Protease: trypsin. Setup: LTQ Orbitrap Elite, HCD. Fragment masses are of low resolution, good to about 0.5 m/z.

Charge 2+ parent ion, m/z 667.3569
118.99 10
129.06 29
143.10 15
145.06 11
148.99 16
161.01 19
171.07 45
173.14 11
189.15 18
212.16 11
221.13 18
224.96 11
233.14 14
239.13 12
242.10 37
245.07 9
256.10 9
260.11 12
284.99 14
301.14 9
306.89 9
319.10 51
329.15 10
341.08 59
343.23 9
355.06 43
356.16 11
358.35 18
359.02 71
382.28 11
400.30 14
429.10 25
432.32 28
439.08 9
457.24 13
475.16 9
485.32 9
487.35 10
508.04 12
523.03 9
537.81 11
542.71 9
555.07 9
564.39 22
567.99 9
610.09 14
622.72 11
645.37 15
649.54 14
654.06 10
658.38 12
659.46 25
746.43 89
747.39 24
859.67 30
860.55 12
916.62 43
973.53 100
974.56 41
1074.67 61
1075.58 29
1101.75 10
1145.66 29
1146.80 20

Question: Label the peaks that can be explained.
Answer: 319.10 y3, 432.32 y4, 659.46 y6, 746.43 y7, 859.67 y8, 916.62 y9, 973.53 y10, 487.35 y10^2+, 1074.67 y11, 537.81 y11^2+, 1145.66 y12, 189.15 b2, 260.11 b3, 475.16 b6, 171.07 b2-H2O, 242.10 b3-H2O, 343.23 b4-H2O, 400.30 b5-H2O, 457.24 b6-H2O, 658.38 parent-H2O^2+, 747.39 y7 isotope, 860.55 y8 isotope, 974.56 y10 isotope, 1075.58 y11 isotope, 1146.80 y12 isotope

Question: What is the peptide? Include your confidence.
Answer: STATGGISNLISGR (confident, 99%)

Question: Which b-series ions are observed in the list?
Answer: b2, b3 and b6.

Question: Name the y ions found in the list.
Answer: y3, y4, y6, y7, y8, y9, y10, y11 and y12.

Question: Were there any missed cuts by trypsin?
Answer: No.